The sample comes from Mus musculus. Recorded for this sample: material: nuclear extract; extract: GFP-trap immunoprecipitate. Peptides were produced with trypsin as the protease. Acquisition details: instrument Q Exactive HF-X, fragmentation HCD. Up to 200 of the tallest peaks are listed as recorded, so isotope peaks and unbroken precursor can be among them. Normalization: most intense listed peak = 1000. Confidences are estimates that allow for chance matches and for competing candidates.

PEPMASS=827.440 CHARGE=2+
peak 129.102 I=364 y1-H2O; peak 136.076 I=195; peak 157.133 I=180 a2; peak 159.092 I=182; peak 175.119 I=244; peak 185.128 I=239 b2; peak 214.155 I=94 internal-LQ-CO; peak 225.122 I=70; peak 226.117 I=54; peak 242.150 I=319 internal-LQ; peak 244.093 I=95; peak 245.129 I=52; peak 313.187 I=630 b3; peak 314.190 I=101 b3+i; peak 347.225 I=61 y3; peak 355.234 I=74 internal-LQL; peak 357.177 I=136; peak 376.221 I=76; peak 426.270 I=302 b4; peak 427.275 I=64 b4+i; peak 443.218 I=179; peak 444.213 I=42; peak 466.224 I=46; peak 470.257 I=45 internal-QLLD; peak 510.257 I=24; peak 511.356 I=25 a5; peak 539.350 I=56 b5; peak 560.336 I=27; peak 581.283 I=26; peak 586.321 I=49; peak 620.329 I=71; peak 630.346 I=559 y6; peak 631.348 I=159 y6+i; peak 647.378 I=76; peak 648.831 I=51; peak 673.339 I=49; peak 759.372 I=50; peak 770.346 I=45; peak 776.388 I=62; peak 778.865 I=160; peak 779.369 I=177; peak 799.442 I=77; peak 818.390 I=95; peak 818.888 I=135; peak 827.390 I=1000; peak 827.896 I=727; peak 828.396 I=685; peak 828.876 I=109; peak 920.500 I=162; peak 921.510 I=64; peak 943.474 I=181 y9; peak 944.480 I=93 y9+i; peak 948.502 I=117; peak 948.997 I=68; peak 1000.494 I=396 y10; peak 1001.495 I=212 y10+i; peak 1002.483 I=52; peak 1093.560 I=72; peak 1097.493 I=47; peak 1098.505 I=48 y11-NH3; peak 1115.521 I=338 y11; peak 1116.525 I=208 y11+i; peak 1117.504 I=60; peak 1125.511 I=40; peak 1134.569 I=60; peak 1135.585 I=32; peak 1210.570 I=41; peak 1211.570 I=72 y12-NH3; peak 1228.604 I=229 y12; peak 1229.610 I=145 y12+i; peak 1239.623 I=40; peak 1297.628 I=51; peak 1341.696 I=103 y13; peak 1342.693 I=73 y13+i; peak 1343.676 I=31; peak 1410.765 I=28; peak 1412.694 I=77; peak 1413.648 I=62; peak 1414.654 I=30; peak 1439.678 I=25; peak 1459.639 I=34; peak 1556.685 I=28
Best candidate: ALQLLDGPSEPGETVK
Match probability: 0.99
Mods: none
Molecular formula: C72H120N18O26
Backbone bonds with an ion: 8 of 15
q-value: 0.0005
Taxon: Mus musculus
Neutral mass: 1652.865 Da
Order not fixed by the main ion series: A1-L2, P8-E10, P11-E13, T14-K16